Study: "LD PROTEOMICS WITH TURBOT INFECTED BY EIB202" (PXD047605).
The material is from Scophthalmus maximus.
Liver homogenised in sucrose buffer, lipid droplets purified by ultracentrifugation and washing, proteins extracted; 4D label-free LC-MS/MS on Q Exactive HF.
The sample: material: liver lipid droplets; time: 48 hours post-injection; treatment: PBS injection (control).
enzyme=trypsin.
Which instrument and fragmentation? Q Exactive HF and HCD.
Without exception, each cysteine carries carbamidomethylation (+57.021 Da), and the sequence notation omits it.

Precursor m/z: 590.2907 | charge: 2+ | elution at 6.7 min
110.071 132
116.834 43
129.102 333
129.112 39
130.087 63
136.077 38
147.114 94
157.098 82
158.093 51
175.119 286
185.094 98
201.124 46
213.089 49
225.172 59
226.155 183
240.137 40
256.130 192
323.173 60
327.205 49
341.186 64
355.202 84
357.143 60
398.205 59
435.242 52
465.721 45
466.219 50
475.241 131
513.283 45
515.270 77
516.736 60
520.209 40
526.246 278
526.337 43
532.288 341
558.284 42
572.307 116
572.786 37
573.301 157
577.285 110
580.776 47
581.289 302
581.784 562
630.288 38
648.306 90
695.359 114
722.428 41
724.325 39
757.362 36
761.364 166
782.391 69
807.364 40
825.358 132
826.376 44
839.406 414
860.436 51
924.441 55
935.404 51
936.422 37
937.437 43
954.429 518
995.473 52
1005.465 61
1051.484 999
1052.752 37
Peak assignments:
immonium R	129.112
immonium Y	136.077
y1-17	158.093
y1	175.119
int(PD-28)	185.094
int(PD)	213.089
b2	226.155
b3-18	323.173
b3	341.186
int(PDGS)	357.143
b4	398.205
y3	435.242
y4-17	515.270
int(PDGSY)	520.209
y9^2	526.246
y4	532.288
precursor-18^2	581.289
precursor-17^2	581.784
b6-18	630.288
b6	648.306
y5	695.359
y6	782.391
y7	839.406
y8-18	936.422
y8	954.429
b9	1005.465
y9	1051.484
Possible sequences:
1) KPDGSYPPYR (very high, 99%)
Modified residues: none
Monoisotopic mass: 1178.5720 Da
Backbone bonds with an ion: 8 of 9
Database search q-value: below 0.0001
Neutral mass: 1178.567 Da
Stretches of unproven order: P8-Y9